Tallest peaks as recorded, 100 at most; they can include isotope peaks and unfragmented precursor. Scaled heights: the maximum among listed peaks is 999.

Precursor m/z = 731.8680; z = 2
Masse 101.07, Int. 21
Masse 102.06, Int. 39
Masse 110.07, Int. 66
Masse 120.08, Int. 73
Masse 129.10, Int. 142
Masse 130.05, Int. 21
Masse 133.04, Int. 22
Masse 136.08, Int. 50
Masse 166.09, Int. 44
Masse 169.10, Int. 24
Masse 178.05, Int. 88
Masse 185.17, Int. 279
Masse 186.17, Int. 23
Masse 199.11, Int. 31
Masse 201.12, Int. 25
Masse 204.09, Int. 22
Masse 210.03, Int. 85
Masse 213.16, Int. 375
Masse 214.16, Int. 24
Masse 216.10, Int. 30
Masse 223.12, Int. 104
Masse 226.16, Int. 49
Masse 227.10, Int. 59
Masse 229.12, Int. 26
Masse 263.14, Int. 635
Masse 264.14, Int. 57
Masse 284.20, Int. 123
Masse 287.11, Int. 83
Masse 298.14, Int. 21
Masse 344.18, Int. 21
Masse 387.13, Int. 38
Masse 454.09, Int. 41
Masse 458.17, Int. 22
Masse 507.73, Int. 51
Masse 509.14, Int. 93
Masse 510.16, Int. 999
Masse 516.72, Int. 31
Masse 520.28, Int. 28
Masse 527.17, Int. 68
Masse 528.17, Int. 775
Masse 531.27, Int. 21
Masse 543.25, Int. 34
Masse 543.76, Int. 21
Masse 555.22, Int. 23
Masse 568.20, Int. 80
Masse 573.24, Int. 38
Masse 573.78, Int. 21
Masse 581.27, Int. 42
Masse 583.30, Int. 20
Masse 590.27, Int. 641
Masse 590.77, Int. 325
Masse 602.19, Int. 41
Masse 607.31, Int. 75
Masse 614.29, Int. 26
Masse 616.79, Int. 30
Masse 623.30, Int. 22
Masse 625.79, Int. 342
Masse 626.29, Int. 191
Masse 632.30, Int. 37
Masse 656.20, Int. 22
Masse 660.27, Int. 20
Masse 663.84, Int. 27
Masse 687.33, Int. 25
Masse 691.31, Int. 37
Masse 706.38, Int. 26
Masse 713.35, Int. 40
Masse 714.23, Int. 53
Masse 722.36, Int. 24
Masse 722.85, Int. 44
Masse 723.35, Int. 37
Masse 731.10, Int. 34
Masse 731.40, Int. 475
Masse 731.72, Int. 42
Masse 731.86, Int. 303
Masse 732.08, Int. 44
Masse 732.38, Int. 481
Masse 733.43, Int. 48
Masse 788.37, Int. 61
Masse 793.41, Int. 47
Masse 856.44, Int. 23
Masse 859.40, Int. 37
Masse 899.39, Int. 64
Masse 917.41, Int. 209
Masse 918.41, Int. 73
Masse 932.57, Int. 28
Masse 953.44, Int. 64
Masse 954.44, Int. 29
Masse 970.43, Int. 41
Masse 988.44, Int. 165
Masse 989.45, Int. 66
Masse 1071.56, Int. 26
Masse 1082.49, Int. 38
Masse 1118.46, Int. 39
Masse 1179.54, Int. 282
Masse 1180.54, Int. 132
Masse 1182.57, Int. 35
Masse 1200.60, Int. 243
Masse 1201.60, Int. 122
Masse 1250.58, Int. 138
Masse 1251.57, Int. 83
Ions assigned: 590.27 y10++ | 263.14 y2+ | 213.16 b2+ | 625.79 y11++ | 590.77 y10++ iso1 | 1179.54 y10+ | 185.17 a2+ | 1200.60 b11+ | 626.29 y11++ iso1 | 1250.58 y11+ | 1180.54 y10+ iso1 | 284.20 b3+ | 1201.60 b11+ iso1 | 1251.57 y11+ iso1 | 607.31 y5+ | 120.08 imm F | 953.44 y8+ | 227.10 int PE | 264.14 y2+ iso1 | 793.41 y7+ | 166.09 y1+ | 581.27 y10-H2O++ | 102.06 imm E | 387.13 int PEC[Carbamidomethyl] | 1082.49 y9+ | 1182.57 b11-H2O+ | 199.11 int PE-CO | 616.79 y11-H2O++ | 954.44 y8+ iso1 | 520.28 y4+ | 1071.56 b10+ | 706.38 y6+ | 214.16 b2+ iso1 | 169.10 int AP | 186.17 a2+ iso1 | 458.17 int APEC[Carbamidomethyl] | 133.04 imm C(cam) | 298.14 int APE | 660.27 int PEC[Carbamidomethyl]SVS
Putative peptide: LVAPEC[Carbamidomethyl]SVSKEPF
ID confidence: near certain, 99%
Mods: carbamidomethylation on C6; Formula: C65H103N15O21S; Precursor mass error: +2.8 ppm; Cleavages seen: 11 of 12; Source protein: Mucin-6 (MUC6, Q6W4X9); Position in protein: 238-250; Taxon: Homo sapiens; Neutral mass: 1461.721 Da

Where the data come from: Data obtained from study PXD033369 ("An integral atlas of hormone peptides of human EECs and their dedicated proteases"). The sample was obtained from Homo sapiens. Sample details: genotype: wild type. Undigested sample; no protease applied. The instrument in this experiment was Orbitrap Exploris 480.